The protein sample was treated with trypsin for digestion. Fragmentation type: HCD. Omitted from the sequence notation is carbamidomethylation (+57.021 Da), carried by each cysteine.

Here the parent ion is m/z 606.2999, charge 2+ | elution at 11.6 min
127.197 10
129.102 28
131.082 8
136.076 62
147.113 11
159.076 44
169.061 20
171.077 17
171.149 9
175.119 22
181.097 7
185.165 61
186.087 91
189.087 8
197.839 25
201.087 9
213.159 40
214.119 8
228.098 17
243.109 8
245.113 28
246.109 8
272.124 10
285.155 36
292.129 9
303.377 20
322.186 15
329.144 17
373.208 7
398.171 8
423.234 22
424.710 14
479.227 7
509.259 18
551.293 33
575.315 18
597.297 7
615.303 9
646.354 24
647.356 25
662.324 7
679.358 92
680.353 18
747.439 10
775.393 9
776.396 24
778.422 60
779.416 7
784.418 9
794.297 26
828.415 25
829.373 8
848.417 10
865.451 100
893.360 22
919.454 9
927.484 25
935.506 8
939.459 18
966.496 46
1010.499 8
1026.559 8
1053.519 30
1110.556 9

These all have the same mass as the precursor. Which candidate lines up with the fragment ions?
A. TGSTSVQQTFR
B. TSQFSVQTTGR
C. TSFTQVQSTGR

A.

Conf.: probable
Fragment assignments: 865.451 [y7], 679.358 [y5], 778.422 [y6], 966.496 [y8], 159.076 [b2], 551.293 [y4], 1053.519 [y9], 423.234 [y3], 175.119 [y1], 329.144 [b4-H2O], 228.098 [b3-H2O], 322.186 [y2], 424.710 [y7-NH3++], 848.417 [y7-NH3], 1110.556 [y10], 246.109 [b3], 131.082 [a2], 597.297 [precursor-H2O++], 662.324 [y5-NH3]